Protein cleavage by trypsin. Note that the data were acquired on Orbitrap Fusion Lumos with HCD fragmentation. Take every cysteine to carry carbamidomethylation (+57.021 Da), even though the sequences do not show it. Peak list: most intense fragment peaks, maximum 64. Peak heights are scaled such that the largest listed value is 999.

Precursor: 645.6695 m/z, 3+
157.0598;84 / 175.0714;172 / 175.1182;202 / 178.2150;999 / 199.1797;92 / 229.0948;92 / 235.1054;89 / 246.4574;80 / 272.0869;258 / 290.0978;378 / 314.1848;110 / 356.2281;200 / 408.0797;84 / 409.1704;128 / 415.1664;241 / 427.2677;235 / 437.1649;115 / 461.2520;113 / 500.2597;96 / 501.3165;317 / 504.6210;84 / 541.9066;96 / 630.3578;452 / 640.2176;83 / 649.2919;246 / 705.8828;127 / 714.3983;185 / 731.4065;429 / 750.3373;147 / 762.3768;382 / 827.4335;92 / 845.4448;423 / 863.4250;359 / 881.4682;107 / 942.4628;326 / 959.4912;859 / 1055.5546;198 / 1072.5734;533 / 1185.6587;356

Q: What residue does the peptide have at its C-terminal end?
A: R, that is, arginine.

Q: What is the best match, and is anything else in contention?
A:
  SSDFAK[GG]IINNTENLVR [0.99]

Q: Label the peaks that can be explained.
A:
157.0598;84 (b2-H2O) / 175.0714;172 (b2) / 175.1182;202 (y1) / 178.2150;999 (?) / 199.1797;92 (?) / 229.0948;92 (NN internal) / 235.1054;89 (?) / 246.4574;80 (?) / 272.0869;258 (b3-H2O) / 290.0978;378 (b3) / 314.1848;110 (AK[GG] internal) / 356.2281;200 (K[GG]I internal) / 408.0797;84 (?) / 409.1704;128 (a4) / 415.1664;241 (?) / 427.2677;235 (AK[GG]I internal) / 437.1649;115 (b4) / 461.2520;113 (FAK[GG] internal) / 500.2597;96 (?) / 501.3165;317 (y4) / 504.6210;84 (?) / 541.9066;96 (?) / 630.3578;452 (y5) / 640.2176;83 (?) / 649.2919;246 (?) / 705.8828;127 (y11-NH3++) / 714.3983;185 (y11++) / 731.4065;429 (y6) / 750.3373;147 (b6) / 762.3768;382 (?) / 827.4335;92 (y7-H2O) / 845.4448;423 (y7) / 863.4250;359 (b7) / 881.4682;107 (?) / 942.4628;326 (y8-NH3) / 959.4912;859 (y8) / 1055.5546;198 (y9-NH3) / 1072.5734;533 (y9) / 1185.6587;356 (y10)

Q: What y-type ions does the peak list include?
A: y1, y4, y5, y6, y7, y8, y9, y10 and y11.

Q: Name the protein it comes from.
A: Phosphoserine aminotransferase (PSAT1, Q9Y617), residues 46 to 61.

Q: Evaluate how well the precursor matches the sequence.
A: m/z (calc) = 645.6692; error = +0.5 ppm.